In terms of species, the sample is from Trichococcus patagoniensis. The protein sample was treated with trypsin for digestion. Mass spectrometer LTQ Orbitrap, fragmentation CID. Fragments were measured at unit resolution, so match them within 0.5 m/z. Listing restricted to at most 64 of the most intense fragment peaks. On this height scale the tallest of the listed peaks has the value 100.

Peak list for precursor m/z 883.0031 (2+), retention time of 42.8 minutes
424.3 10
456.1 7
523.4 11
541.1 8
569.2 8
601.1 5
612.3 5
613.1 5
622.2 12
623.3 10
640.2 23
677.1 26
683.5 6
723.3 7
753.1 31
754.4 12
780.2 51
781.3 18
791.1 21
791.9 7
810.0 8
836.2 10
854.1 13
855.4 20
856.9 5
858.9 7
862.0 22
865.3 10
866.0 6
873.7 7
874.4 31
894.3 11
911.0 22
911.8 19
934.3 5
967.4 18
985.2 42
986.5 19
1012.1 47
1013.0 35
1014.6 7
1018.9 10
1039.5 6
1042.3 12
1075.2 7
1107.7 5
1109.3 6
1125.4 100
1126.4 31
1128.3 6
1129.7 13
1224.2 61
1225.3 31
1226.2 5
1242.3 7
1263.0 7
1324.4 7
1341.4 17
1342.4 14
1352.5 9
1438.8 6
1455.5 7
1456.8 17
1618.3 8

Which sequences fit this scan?
AILDKVLTMGTVVNYK
Estimated probability: 99%

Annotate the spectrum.
456.1 [y(8)^2+], 541.1 [b(5)], 622.2 [y(5) or b(6)-H2O], 640.2 [b(6)], 723.3 [y(6)], 753.1 [b(7)], 780.2 [y(7)], 781.3 [y(7) iso1], 791.1 [y(14)^2+], 836.2 [b(8)-H2O], 854.1 [b(8)], 873.7 [parent-H2O^2+], 911.0 [y(8)], 967.4 [b(9)-H2O], 985.2 [b(9)], 1012.1 [y(9)], 1013.0 [y(9) iso1], 1042.3 [b(10)], 1125.4 [y(10)], 1126.4 [y(10) iso1], 1224.2 [y(11)], 1225.3 [y(11) iso1], 1242.3 [b(12)], 1324.4 [b(13)-NH3], 1341.4 [b(13)], 1342.4 [b(13) iso1], 1352.5 [y(12)], 1455.5 [b(14)]

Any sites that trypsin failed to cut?
1, located after K5.

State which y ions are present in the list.
y6, y7, y8, y9, y10, y11, y12 and y14.